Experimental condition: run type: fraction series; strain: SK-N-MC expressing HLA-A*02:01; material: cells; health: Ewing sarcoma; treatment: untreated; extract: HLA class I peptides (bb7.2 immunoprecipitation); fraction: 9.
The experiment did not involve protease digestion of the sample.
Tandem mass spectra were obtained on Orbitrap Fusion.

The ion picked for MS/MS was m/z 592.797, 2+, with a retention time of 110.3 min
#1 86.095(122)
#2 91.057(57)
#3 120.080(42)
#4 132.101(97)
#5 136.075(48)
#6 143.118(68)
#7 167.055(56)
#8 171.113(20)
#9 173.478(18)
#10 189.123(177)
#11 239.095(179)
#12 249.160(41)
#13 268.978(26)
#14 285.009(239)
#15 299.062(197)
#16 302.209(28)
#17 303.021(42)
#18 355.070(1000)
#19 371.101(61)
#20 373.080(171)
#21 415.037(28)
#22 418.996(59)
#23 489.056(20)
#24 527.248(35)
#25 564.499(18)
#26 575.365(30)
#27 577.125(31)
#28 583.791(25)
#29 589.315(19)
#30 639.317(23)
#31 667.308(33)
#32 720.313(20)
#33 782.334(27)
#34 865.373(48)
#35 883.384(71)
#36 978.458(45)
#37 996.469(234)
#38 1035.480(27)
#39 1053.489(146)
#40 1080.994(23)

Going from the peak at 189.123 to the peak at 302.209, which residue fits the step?
Observed 113.086, residue mass 113.084, matched to leucine or isoleucine (L/I).

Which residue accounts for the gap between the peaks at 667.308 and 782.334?
Peak-to-peak difference 115.026; matches aspartate (D), residue mass 115.027.

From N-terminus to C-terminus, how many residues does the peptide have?
The peptide is 11 residues long.

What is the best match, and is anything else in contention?
YLGDFADTLGL
Assignment confidence: 0.99

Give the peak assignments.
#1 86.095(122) [L/I immonium]
#2 91.057(57) [n/a]
#3 120.080(42) [F immonium]
#4 132.101(97) [y1]
#5 136.075(48) [Y immonium]
#6 143.118(68) [n/a]
#7 167.055(56) [n/a]
#8 171.113(20) [y2-H2O]
#9 173.478(18) [n/a]
#10 189.123(177) [y2]
#11 239.095(179) [n/a]
#12 249.160(41) [a2]
#13 268.978(26) [n/a]
#14 285.009(239) [n/a]
#15 299.062(197) [n/a]
#16 302.209(28) [y3]
#17 303.021(42) [n/a]
#18 355.070(1000) [n/a]
#19 371.101(61) [n/a]
#20 373.080(171) [n/a]
#21 415.037(28) [n/a]
#22 418.996(59) [n/a]
#23 489.056(20) [n/a]
#24 527.248(35) [n/a]
#25 564.499(18) [n/a]
#26 575.365(30) [n/a]
#27 577.125(31) [n/a]
#28 583.791(25) [p-H2O^2+]
#29 589.315(19) [y6]
#30 639.317(23) [a6]
#31 667.308(33) [b6]
#32 720.313(20) [n/a]
#33 782.334(27) [b7]
#34 865.373(48) [b8-H2O]
#35 883.384(71) [b8]
#36 978.458(45) [b9-H2O]
#37 996.469(234) [b9]
#38 1035.480(27) [b10-H2O]
#39 1053.489(146) [b10]
#40 1080.994(23) [n/a]

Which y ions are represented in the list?
y1, y2, y3 and y6.

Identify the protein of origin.
FAD-dependent oxidoreductase domain-containing protein 2 (FOXRED2, Q8IWF2), residues 128 to 138.

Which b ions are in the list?
b6, b7, b8, b9 and b10.